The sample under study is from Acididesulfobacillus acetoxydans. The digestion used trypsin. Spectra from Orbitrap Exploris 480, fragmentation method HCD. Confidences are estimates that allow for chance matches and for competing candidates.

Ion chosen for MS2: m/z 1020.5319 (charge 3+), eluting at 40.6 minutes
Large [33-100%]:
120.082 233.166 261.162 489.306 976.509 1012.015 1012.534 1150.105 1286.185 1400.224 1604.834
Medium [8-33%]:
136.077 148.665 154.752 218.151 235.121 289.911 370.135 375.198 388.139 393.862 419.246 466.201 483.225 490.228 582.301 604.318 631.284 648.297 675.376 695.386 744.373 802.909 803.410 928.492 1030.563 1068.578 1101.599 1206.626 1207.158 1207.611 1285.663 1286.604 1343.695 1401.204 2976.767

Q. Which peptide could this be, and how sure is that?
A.
1) FLNDGTIYIAPHLPGWYAQQVADGTLAK (almost certain)

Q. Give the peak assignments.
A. 233.166 a2, 1604.834 y15, 120.082 immonium F, 1150.105 y21++, 976.509 y18++, 261.162 b2, 489.306 y5, 1012.534 y10-H2O, 1400.224 y26++, 1012.015 y19++, 235.121 int. PH, 1101.599 y11, 675.376 y7, 803.410 y15++ iso1, 419.246 int. IAPH, 1206.626 y22++, 1030.563 y10, 802.909 y15++, 1285.663 y24++, 1068.578 y20++, 375.198 b3, 631.284 b6-NH3, 490.228 b4, 648.297 b6, 218.151 y2, 744.373 b7-NH3, 136.077 immonium Y, 604.318 y6

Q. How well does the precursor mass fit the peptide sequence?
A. Expected m/z 1020.5257; deviation +6.1 ppm.

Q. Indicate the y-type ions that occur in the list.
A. y2, y5, y6, y7, y10, y11, y15, y18, y19, y20, y21, y22, y24 and y26.

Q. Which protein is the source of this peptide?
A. Bacterial extracellular solute-binding protein (DEACI_3300, A0A8S0X0J7), residues 242 to 269.